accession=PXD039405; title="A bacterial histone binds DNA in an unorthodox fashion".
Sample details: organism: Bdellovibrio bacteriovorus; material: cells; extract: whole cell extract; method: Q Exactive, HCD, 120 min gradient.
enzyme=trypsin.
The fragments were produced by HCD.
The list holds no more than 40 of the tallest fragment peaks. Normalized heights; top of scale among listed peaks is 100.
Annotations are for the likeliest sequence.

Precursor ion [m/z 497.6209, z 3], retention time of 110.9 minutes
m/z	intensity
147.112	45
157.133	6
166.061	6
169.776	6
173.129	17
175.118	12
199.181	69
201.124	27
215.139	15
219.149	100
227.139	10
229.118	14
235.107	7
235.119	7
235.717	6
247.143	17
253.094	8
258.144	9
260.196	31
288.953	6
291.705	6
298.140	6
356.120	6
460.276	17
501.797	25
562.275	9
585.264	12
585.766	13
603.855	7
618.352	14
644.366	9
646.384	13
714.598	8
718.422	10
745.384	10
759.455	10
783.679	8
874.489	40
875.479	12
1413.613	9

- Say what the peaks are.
  147.112 (y1); 260.196 (y2); 460.276 (y4); 646.384 (y6); 759.455 (y7); 874.489 (y8); 501.797 (y9++); 247.143 (b2); 219.149 (a2); 173.129 (LS-CO internal); 201.124 (LS internal); 229.118 (VE internal); 258.144 (SVA internal)

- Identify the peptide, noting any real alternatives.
  1. FVEIKDLSVAELK | 99%